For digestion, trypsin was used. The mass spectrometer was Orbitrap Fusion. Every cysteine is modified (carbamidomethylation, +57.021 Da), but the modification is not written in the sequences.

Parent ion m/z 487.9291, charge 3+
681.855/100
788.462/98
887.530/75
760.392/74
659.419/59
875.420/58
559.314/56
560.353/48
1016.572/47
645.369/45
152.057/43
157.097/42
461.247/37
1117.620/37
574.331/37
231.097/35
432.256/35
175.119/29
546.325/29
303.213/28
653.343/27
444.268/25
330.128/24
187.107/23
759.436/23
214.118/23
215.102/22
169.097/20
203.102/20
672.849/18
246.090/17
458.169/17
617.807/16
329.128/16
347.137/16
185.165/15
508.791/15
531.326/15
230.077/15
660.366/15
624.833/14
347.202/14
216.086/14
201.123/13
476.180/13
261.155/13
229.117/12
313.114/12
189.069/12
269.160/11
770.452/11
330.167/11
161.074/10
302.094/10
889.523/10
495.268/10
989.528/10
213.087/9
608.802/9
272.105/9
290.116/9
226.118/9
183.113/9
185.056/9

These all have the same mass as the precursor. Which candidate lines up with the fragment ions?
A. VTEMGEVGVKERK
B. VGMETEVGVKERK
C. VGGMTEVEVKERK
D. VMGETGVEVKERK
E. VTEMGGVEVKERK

VGGMTEVEVKERK, labeled C. The b and y ions that match come to 7 for A, 7 for B, 16 for C, 8 for D and 10 for E.

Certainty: 99%
Peak labels:
mz,ion
681.86,y12^2+
788.46,y6
887.53,y7
659.42,y5
559.31,y9^2+
560.35,y4
1016.57,y8
157.10,b2
1117.62,y9
231.10,TE internal
432.26,y3
303.21,y2
653.34,y11^2+
444.27,y7^2+
214.12,b3
203.10,TE-CO internal
672.85,y12-H2O^2+
246.09,GGM internal
347.14,GGMT internal
508.79,y8^2+
624.83,y10^2+
201.12,EV-CO internal
229.12,EV internal
189.07,GM internal
770.45,y6-H2O
330.17,TEV internal
161.07,GM-CO internal
213.09,TE-H2O internal
272.11,GMT-H2O internal
290.12,GMT internal
Likely also present: VDDALNATR [z=2] - y1 175.12, b2 215.10, b3 330.13, y3 347.20, y4 461.25, y5 574.33, y6 645.37, y7 760.39, y8 875.42